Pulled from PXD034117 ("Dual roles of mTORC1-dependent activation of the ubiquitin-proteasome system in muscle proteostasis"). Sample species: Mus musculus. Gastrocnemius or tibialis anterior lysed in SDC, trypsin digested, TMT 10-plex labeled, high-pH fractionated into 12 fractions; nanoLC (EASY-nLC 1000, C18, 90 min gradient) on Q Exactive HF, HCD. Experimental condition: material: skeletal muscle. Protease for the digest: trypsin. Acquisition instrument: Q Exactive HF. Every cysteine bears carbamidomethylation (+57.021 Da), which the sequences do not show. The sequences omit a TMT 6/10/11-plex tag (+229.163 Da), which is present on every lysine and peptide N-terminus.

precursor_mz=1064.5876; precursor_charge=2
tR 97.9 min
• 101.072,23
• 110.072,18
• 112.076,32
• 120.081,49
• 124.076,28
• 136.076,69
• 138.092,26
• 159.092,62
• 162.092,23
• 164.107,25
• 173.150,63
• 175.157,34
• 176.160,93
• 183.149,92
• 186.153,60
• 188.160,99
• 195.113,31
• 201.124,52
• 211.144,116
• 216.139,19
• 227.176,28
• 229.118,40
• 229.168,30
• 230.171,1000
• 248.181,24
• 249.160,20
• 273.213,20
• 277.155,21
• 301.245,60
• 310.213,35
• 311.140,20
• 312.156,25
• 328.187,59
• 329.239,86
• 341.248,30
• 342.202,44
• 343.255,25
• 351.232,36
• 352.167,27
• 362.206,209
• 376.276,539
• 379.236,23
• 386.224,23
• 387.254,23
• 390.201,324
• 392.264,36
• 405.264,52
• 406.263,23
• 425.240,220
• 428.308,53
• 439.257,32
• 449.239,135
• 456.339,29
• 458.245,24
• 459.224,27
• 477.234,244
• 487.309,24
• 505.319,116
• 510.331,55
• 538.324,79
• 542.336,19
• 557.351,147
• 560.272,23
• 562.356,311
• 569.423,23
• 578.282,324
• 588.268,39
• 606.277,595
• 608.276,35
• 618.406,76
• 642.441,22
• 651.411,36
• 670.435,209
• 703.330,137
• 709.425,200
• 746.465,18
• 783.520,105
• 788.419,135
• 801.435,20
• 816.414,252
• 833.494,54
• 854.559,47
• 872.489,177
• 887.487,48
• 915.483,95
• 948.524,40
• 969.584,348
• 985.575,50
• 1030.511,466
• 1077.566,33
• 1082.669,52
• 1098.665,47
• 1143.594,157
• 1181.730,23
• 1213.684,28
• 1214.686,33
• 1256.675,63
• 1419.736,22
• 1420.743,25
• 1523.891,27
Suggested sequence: CSEPLVDLIYFWK
Certainty: almost certain, 99%
Monoisotopic mass: 2127.1480 Da | Error: +5.9 ppm | Protein match: LIM and cysteine-rich domains protein 1 (Lmcd1, Q8VEE1) | Position in protein: 278-290 | Protein's organism: Mus musculus | Order taken from the database: none
Peaks accounted for: {"Imm-F": 120.08, "Imm-Y": 136.08, "Imm-W": 159.09, "int. PL-CO": 183.15, "int. DL-CO": 201.12, "int. PL": 211.14, "int. LI": 227.18, "int. DL": 229.12, "whole tag": 230.17, "int. IY-CO": 249.16, "int. IY": 277.16, "int. PLV": 310.21, "int. YF": 311.14, "int. LVD": 328.19, "int. DLI": 342.20, "a1": 362.21, "y1": 376.28, "b1": 390.20, "int. PLVD": 425.24, "int. EPLV": 439.26, "a2": 449.24, "b2-H2O": 459.22, "b2": 477.23, "int. PLVDL": 538.32, "y2": 562.36, "a3": 578.28, "b3-H2O": 588.27, "b3": 606.28, "int. PLVDLI": 651.41, "b4": 703.33, "y3": 709.43, "a5": 788.42, "b5": 816.41, "y4": 872.49, "a6": 887.49, "b6": 915.48, "y5": 985.58, "b7": 1030.51, "y6": 1098.67, "b8": 1143.59, "y7": 1213.68, "y7+i": 1214.69, "b9": 1256.68, "b10": 1419.74, "b10+i": 1420.74}